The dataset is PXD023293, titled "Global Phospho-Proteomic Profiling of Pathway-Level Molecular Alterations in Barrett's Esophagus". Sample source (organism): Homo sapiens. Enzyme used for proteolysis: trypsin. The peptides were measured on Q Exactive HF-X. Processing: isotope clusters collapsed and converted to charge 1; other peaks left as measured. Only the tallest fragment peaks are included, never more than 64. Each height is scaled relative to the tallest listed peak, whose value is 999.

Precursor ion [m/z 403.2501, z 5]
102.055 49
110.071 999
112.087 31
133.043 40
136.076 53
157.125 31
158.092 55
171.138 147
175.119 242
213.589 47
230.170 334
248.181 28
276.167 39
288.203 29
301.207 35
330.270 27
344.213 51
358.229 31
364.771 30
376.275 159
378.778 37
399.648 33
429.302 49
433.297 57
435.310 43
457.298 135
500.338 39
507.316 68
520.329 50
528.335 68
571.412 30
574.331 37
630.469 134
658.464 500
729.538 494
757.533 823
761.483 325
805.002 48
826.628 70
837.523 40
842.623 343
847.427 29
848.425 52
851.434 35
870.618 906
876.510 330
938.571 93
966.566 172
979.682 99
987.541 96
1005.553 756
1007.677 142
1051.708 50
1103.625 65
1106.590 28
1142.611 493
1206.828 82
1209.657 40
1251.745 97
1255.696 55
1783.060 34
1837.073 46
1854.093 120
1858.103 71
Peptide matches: {"[+229.1629]-AK[+229.1629]VLHEDK[+229.1629]QTR": 0.99}
Mods: a TMT 6/10/11-plex tag on the N-terminus, a TMT 6/10/11-plex tag on K2 and a TMT 6/10/11-plex tag on K8; Organism: Homo sapiens; Order not shown by the fragments: none
Assigned peaks:
| m/z | ion |
|---|---|
| 175.119 | y1 |
| 276.167 | y2 |
| 761.483 | y4 |
| 876.510 | y5 |
| 1005.553 | y6 |
| 1142.611 | y7 |
| 1255.696 | y8 |
| 301.207 | b1 |
| 658.464 | b2 |
| 757.533 | b3 |
| 870.618 | b4 |
| 1007.677 | b5 |
| 1251.745 | b7 |
| 805.002 | b8++ |
| 158.092 | y1-NH3 |
| 987.541 | y6-H2O |
| 630.469 | a2 |
| 729.538 | a3 |
| 842.623 | a4 |
| 979.682 | a5 |
| 399.648 | parent-H2O^5 |
| 102.055 | Imm-E |
| 110.071 | Imm-H |
| 112.087 | Imm-R-NH3 |
| 230.170 | cleaved tag |